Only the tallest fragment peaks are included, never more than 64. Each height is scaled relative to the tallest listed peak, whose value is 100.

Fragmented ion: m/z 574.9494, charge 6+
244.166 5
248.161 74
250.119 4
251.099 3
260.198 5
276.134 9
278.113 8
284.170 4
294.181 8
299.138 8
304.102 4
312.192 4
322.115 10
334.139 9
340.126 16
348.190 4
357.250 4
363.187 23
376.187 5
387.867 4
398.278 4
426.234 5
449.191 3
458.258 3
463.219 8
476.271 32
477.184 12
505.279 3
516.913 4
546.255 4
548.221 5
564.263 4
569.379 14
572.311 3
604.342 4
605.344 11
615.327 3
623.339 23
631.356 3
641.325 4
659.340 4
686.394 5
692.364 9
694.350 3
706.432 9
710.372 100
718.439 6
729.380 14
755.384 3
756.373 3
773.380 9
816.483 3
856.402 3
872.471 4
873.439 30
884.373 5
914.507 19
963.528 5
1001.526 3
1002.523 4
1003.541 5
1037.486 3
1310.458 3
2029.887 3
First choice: unassigned
Neutral mass: 3443.653 Da

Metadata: The sample: organism: Helicobacter pylori. Digested with trypsin.